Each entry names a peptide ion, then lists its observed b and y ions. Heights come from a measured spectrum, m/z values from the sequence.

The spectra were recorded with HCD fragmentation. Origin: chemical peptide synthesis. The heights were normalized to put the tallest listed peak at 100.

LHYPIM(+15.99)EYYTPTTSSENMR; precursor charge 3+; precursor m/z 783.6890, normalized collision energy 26
-----
{251.150, 29} = b2
{414.214, 21} = b3
{420.202, 7} = y3
{450.718, 16} = b7(2+)
{511.732, 56} = y9(2+)
{532.250, 12} = b8(2+)
{562.256, 6} = y10(2+)
{624.350, 8} = b5
{636.277, 9} = y5
{664.305, 12} = b10(2+)
{723.309, 17} = y6
{771.386, 6} = b6
{824.357, 18} = y7
{900.428, 18} = b7
{925.404, 9} = y8
{1022.454, 100} = b17(2+)
{1022.457, 100} = y9
{1063.492, 19} = b8
{1123.505, 15} = y10
{1226.555, 15} = b9
{1286.568, 6} = y11
{1327.603, 12} = b10
-----

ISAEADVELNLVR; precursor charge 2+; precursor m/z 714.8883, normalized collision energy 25
-----
{175.119, 17} = y1
{201.123, 26} = b2
{272.160, 8} = b3
{274.187, 14} = y2
{387.271, 12} = y3
{401.203, 27} = b4
{472.240, 13} = b5
{501.314, 28} = y4
{514.790, 2} = y9(2+)
{579.312, 3} = y10(2+)
{587.267, 15} = b6
{614.398, 34} = y5
{614.830, 17} = y11(2+)
{658.346, 13} = y12(2+)
{686.336, 9} = b7
{743.441, 81} = y6
{815.378, 8} = b8
{842.509, 47} = y7
{928.462, 4} = b9
{957.536, 94} = y8
{1028.573, 100} = y9
{1042.505, 3} = b10
{1155.589, 4} = b11
{1157.616, 43} = y10
{1228.653, 45} = y11
{1254.658, 2} = b12
{1315.685, 29} = y12
-----

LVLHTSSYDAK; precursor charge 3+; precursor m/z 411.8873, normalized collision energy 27
-----
{147.113, 22} = y1
{213.160, 23} = b2
{218.150, 95} = y2
{232.155, 1} = b4(2+)
{248.624, 1} = y4(2+)
{282.679, 1} = b5(2+)
{292.140, 1} = y5(2+)
{333.177, 9} = y3
{386.180, 1} = y7(2+)
{454.709, 100} = y8(2+)
{463.303, 2} = b4
{496.240, 7} = y4
{508.756, 1} = b9(2+)
{511.251, 58} = y9(2+)
{544.275, 2} = b10(2+)
{560.785, 47} = y10(2+)
{564.350, 2} = b5
{583.272, 14} = y5
{651.382, 1} = b6
{670.304, 26} = y6
{738.414, 2} = b7
{771.352, 75} = y7
{901.478, 1} = b8
{908.411, 14} = y8
{1016.505, 1} = b9
{1021.495, 1} = y9
-----

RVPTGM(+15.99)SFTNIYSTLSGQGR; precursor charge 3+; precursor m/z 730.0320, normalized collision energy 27
-----
{175.119, 20} = y1
{256.177, 25} = b2
{417.220, 52} = y4
{446.721, 10} = b8(2+)
{504.252, 83} = y5
{554.266, 34} = b10(2+)
{610.808, 89} = b11(2+)
{617.337, 39} = y6
{658.334, 12} = b6
{692.340, 31} = b12(2+)
{718.384, 52} = y7
{745.366, 13} = b7
{805.416, 100} = y8
{892.435, 17} = b8
{968.480, 96} = y9
{1007.489, 16} = b19(2+)
{1107.525, 44} = b10
{1220.609, 19} = b11
-----

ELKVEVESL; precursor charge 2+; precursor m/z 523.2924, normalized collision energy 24
-----
{132.102, 40} = y1
{219.134, 100} = y2
{243.134, 6} = b2
{348.177, 10} = y3
{349.708, 1} = b6(2+)
{371.229, 1} = b3
{402.229, 1} = y7(2+)
{414.229, 3} = b7(2+)
{447.245, 4} = y4
{457.745, 10} = b8(2+)
{470.297, 3} = b4
{576.288, 1} = y5
{599.340, 7} = b5
{675.356, 2} = y6
{698.408, 12} = b6
{803.451, 11} = y7
{827.451, 36} = b7
{914.483, 19} = b8
{916.535, 1} = y8
-----

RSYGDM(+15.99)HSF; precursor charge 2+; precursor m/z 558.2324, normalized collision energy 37
-----
{166.086, 10} = y1
{253.118, 14} = y2
{290.130, 2} = b5(2+)
{363.647, 2} = b6(2+)
{390.177, 5} = y3
{432.177, 12} = b7(2+)
{464.225, 3} = b4
{475.693, 8} = b8(2+)
{537.213, 2} = y4
{579.252, 100} = b5
{709.261, 2} = y6
{726.288, 44} = b6
{863.346, 2} = b7
-----

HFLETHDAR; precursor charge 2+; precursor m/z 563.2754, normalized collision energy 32
-----
{175.119, 8} = y1
{246.156, 84} = y2
{285.135, 70} = b2
{361.183, 5} = y3
{364.670, 2} = y6(2+)
{398.219, 6} = b3
{421.212, 2} = y7(2+)
{440.701, 1} = b7(2+)
{494.746, 11} = y8(2+)
{498.242, 6} = y4
{527.261, 7} = b4
{599.290, 18} = y5
{628.309, 2} = b5
{728.332, 26} = y6
{841.416, 100} = y7
{880.395, 24} = b7
{951.432, 2} = b8
{988.485, 61} = y8
-----

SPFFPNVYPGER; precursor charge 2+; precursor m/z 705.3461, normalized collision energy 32
-----
{175.119, 4} = y1
{185.092, 18} = b2
{304.162, 1} = y2
{332.160, 44} = b3
{361.183, 1} = y3
{458.236, 17} = y4
{466.235, 10} = y8(2+)
{479.229, 9} = b4
{539.769, 4} = y9(2+)
{576.282, 1} = b5
{621.299, 12} = y5
{661.830, 1} = y11(2+)
{690.325, 1} = b6
{720.367, 5} = y6
{789.393, 1} = b7
{834.410, 8} = y7
{931.463, 100} = y8
{952.456, 1} = b8
{1078.532, 13} = y9
{1225.600, 8} = y10
{1235.573, 1} = b11
{1322.653, 1} = y11
-----